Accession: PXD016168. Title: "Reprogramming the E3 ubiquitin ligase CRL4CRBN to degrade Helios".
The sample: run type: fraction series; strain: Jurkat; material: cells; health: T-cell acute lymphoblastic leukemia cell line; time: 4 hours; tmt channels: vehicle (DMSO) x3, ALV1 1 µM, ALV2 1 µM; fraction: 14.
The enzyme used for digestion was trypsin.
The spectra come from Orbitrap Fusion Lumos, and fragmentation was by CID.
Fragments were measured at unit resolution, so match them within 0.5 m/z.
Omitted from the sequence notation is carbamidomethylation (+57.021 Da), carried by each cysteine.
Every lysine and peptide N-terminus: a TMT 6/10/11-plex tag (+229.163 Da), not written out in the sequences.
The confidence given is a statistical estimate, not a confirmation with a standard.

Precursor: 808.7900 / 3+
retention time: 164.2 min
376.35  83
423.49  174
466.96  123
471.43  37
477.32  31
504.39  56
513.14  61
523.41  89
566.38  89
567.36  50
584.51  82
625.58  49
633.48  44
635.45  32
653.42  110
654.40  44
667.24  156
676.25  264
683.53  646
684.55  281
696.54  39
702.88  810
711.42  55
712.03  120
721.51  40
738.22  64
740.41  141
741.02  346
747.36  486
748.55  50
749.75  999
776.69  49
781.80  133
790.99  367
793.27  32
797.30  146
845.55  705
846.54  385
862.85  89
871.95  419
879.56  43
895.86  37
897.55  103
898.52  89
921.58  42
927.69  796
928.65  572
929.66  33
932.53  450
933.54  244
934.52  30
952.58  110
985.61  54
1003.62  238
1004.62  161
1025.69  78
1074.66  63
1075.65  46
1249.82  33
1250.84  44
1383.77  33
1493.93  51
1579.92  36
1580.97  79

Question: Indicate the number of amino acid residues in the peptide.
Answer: Residues: 18.

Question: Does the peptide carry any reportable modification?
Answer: No reportable modification.

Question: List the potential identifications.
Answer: QILVPFPPQTAASPDEQK 99%

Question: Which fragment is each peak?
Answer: 376.35 y1; 423.49 y5++; 466.96 y6++; 471.43 b2; 504.39 y2; 566.38 b3-H2O; 584.51 b3; 625.58 b9++; 633.48 y3; 667.24 b10-H2O++; 676.25 b10++; 683.53 b4; 684.55 b4 iso1; 711.42 b11++; 738.22 b12-H2O++; 740.41 y12-H2O++; 747.36 b12++; 749.75 y12++; 781.80 b13-H2O++; 845.55 y5; 846.54 y5 iso1; 871.95 y14++; 927.69 b6; 928.65 b6 iso1; 932.53 y6; 933.54 y6 iso1; 985.61 y7-H2O; 1003.62 y7; 1004.62 y7 iso1; 1074.66 y8; 1075.65 y8 iso1; 1249.82 b9; 1383.77 y11-NH3; 1579.92 b13

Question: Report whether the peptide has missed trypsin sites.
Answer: Missed sites: 0.

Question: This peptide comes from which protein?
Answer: DNA-directed RNA polymerase III subunit RPC5 (POLR3E, Q9NVU0), residues 618 to 635.

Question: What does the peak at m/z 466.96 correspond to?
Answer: You are looking at y6++ at m/z 466.96, which corresponds to the last 6 residues (SPDEQK), charge 2+.